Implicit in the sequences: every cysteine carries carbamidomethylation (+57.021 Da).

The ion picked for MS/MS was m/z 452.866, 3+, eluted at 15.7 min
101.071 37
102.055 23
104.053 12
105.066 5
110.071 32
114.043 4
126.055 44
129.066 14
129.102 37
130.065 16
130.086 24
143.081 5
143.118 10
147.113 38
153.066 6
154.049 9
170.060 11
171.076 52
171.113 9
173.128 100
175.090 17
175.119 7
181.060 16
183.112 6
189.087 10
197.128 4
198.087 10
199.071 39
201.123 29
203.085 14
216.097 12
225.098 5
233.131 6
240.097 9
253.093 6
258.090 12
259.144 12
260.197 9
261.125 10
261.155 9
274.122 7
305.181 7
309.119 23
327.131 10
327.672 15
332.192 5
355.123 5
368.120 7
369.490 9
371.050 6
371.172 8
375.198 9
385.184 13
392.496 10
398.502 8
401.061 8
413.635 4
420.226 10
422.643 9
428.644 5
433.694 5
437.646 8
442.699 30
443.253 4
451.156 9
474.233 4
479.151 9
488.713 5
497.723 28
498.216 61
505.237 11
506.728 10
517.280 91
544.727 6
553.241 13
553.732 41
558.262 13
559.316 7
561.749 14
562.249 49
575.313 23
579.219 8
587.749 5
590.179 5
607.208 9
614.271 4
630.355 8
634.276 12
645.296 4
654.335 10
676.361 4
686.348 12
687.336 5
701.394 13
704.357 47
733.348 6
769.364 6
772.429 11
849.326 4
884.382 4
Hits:
* ESQQDDHPCLK, 0.99
Backbone bonds with an ion: 9 of 10; Source protein: Glycosyltransferase (AXG93_2145s1990, A0A176VYL1); Location: 275-285; Observed mass: 1355.576 Da; Order not fixed by the main ion series: S2-Q3
Ion assignments:
101.071 → Q immonium
102.055 → a(1)
110.071 → H immonium
129.102 → y(1)-H2O
130.086 → y(1)-NH3
147.113 → y(1)
189.087 → a(2)
199.071 → b(2)-H2O
259.144 → y(4)++
260.197 → y(2)
327.131 → b(3)-H2O
327.672 → y(5)++
368.120 → int DDH
371.172 → int PCL
385.184 → y(6)++
420.226 → y(3)
433.694 → y(7)-H2O++
442.699 → y(7)++
497.723 → y(8)-H2O++
498.216 → y(8)-NH3++
506.728 → y(8)++
517.280 → y(4)
561.749 → y(9)-H2O++
562.249 → y(9)-NH3++
614.271 → y(10)++
654.335 → y(5)
769.364 → y(6)
884.382 → y(7)
Likely also present: SLETVNGGK/2 at m/z 452.74, with b(2) 201.123, y(3) 261.155, y(4) 375.198, y(6) 575.313, y(7) 704.357

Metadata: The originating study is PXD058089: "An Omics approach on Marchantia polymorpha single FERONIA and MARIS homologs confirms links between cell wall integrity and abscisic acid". Source organism: Marchantia polymorpha. Recorded for this sample: run type: fraction series; material: thallus with rhizoids; pooled conditions: Tak-1, Tak-2, Mpfer-1, Mpmri-1; extract: strong cation exchange fractionation; fraction: SCX fraction 5. Proteins were digested with trypsin. Data were collected with HCD fragmentation on Q Exactive Plus.